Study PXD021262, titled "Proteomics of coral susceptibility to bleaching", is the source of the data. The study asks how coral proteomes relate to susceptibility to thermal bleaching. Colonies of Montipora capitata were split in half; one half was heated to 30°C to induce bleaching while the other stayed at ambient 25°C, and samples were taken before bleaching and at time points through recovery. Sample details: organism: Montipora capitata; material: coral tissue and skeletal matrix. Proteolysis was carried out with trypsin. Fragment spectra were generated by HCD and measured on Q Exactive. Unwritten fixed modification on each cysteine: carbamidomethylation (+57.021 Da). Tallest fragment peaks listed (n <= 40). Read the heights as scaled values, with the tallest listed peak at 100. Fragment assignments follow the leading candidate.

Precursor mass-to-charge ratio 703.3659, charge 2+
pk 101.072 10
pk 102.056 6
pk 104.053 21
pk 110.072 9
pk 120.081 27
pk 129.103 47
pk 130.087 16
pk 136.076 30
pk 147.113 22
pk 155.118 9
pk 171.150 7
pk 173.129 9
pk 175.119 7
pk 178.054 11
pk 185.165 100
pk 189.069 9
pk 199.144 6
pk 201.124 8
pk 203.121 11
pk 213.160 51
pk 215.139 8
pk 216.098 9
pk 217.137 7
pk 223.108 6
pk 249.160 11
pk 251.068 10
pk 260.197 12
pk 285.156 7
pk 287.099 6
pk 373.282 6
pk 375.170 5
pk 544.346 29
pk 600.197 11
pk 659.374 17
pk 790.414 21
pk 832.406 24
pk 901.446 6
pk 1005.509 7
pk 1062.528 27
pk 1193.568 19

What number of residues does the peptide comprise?
The peptide is 13 residues long.

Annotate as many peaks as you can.
y1 (147.11), y2 (260.20), y3 (373.28), y5 (544.35), y6 (659.37), y7 (790.41), y9 (1005.51), y10 (1062.53), y11 (1193.57), b2 (213.16), y1-H2O (129.10), y1-NH3 (130.09), y8-NH3 (901.45), a2 (185.17), MG internal (189.07), SQ internal (216.10), GNL internal (285.16), DGN internal (287.10), VMGS internal (375.17), immonium Q (101.07), immonium M (104.05)

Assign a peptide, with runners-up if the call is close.
IVMGSQMDGNLLK
Reliability: 0.99

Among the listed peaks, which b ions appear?
b2.